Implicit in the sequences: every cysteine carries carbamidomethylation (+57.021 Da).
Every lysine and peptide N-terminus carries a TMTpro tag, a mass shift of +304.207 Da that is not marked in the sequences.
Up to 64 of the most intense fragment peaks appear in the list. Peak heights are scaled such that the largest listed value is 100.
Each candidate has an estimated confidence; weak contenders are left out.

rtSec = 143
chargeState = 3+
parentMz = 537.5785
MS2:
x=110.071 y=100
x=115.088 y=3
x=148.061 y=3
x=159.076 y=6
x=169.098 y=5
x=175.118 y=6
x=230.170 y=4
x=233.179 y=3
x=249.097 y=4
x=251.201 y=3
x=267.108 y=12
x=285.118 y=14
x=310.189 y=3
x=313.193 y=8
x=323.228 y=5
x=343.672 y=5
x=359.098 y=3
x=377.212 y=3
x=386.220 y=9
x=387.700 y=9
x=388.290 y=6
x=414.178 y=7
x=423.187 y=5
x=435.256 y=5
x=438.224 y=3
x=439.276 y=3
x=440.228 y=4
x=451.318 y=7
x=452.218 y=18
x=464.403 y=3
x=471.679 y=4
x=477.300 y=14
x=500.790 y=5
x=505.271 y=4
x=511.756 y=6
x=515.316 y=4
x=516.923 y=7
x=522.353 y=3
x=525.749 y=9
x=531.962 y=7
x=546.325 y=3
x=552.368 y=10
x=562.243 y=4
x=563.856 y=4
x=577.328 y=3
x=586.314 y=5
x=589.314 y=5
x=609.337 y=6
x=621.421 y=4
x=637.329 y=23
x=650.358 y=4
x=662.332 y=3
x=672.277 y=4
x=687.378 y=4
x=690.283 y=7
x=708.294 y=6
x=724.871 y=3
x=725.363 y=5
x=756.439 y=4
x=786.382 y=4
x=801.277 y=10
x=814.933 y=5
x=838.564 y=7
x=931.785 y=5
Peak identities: 148.06 y1 +E | 285.12 y2 +H | 708.29 y5 +FFE | 477.30 b2 +TA | 637.33 b3 +C | 387.70 b4 2+ +H | 452.22 b5 2+ +E | 525.75 b6 2+ +F | 267.11 y2-H2O | 690.28 y5-H2O | 609.34 a3 | 414.18 HEF internal | 110.07 immonium H
Sequence: TACHEFFEHE (very strong)
Mods: only the fixed ones; Elemental formula: C65[13C]7H100N16[15N]2O22S; Theoretical neutral mass: 1609.7156 Da; Precursor mass error: -1.2 ppm; Share of listed intensity explained: 48%; Bond coverage: 7 of 9; Source protein: Protein S100-B (S100B, P04271); Location: 83-92; Cleavage: one end was not made by the enzyme

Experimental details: Material from Homo sapiens was analysed. Recorded for this sample: run type: fraction series; material: spinal cord tissue; extract: high-pH reversed-phase peptide fraction; fraction: 58. The proteins were cleaved with trypsin. How were the spectra acquired? On Orbitrap Astral, using HCD.